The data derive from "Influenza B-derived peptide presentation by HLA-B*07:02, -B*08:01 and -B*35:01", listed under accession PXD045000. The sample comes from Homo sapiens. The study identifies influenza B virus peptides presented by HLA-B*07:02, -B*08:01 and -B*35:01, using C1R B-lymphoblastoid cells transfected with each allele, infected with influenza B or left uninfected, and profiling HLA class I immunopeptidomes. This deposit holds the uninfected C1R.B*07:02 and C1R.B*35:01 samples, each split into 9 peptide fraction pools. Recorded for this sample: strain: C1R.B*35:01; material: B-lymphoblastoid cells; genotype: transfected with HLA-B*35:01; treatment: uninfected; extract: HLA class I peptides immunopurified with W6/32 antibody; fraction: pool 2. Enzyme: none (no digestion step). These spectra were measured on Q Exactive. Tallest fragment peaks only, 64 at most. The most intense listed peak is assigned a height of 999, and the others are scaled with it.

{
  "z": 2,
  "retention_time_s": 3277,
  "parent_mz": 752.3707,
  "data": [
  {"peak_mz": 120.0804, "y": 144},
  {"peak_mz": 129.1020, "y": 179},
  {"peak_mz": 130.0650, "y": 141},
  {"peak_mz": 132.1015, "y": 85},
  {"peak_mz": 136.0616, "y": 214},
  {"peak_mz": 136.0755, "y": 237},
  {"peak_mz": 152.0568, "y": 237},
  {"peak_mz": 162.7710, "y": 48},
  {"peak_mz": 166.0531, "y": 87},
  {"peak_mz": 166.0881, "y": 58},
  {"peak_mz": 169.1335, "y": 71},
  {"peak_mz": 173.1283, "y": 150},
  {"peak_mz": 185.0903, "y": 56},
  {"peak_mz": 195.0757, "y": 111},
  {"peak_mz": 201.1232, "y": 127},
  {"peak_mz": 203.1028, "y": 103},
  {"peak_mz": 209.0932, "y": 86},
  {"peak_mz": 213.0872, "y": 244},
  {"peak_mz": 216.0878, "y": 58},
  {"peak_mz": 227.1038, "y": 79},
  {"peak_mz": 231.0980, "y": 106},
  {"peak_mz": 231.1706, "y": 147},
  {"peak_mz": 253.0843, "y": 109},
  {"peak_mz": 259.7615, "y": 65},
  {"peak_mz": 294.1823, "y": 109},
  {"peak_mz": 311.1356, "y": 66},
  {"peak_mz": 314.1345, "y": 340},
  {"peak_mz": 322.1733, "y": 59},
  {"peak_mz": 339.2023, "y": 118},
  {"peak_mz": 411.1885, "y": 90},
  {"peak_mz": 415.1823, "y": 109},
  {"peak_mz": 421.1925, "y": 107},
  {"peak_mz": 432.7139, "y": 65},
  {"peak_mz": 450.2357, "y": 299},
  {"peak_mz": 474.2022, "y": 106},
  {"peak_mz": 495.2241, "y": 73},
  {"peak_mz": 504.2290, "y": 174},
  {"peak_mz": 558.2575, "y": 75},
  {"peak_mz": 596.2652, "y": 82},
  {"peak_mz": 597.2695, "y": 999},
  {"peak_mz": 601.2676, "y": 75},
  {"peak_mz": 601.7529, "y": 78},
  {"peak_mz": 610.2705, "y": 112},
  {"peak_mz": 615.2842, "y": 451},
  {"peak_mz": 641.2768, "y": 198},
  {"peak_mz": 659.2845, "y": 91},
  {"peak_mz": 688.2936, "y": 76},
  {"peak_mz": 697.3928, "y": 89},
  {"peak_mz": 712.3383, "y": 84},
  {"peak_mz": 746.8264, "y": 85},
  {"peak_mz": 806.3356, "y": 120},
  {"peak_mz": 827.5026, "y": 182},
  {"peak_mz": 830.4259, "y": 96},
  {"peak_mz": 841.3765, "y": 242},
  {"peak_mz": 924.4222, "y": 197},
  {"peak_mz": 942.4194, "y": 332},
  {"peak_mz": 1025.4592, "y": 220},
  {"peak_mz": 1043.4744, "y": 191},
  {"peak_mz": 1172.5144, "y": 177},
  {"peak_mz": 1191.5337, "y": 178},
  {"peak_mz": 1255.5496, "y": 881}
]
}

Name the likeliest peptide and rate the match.
EPIQM[+15.9949]PETTETVL
Confidence: 0.99
Also possible: nothing close

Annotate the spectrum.
132.1015 → y1
173.1283 → internal TV-CO
185.0903 → internal TT-H2O
201.1232 → internal TV
203.1028 → internal TT
209.0932 → b2-H2O
213.0872 → internal ET-H2O
227.1038 → b2
231.0980 → internal ET
231.1706 → y2
322.1733 → b3-H2O
339.2023 → internal PIQ
450.2357 → b4-H2O
597.2695 → b5-H2O
615.2842 → b5
659.2845 → internal PETTET
712.3383 → b6
841.3765 → b7
924.4222 → b8-H2O
942.4194 → b8
1025.4592 → b9-H2O
1043.4744 → b9
1172.5144 → b10
1255.5496 → b11-H2O

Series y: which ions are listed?
y1 and y2.

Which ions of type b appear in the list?
b2, b5, b6, b7, b8, b9 and b10.